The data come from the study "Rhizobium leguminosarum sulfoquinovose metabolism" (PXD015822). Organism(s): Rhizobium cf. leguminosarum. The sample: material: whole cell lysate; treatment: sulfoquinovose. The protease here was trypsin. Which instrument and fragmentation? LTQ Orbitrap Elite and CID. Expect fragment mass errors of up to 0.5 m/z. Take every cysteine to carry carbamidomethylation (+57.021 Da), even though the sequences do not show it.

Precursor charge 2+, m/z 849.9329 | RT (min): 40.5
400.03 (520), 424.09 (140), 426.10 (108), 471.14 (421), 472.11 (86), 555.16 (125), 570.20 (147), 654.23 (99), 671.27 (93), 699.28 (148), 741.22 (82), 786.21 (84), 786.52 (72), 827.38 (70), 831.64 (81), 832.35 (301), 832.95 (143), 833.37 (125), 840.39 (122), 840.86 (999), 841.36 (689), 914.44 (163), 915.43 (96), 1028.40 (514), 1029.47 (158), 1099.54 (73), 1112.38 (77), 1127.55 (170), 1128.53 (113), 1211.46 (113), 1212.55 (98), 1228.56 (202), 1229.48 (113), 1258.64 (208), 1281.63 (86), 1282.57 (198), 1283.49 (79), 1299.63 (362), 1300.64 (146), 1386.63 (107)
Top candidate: QLAGAMVNSQEVAPQR
Estimated confidence: 0.99
Mods: none | Elemental formula: C70H119N23O24S | Precursor mass error: -0.4 ppm | Backbone bonds with an ion: 11 of 15 | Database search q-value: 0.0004 | Neutral mass: 1697.851 Da
Marked peaks:
- y3, 400.03
- b5-NH3, 424.09
- y4, 471.14
- y4 M+1, 472.11
- b6-NH3, 555.16
- y5, 570.20
- b7-NH3, 654.23
- b7, 671.27
- y6, 699.28
- y15++, 786.21
- y7, 827.38
- p-H2O++, 840.86
- y8, 914.44
- y8 M+1, 915.43
- y9, 1028.40
- y9 M+1, 1029.47
- b11-NH3, 1112.38
- y10, 1127.55
- y10 M+1, 1128.53
- b12-NH3, 1211.46
- b12-NH3 M+1, 1212.55
- b12, 1228.56
- b12 M+1, 1229.48
- y11, 1258.64
- b13-H2O, 1281.63
- b13-NH3, 1282.57
- b13-NH3 M+1, 1283.49
- b13, 1299.63
- b13 M+1, 1300.64
- y13, 1386.63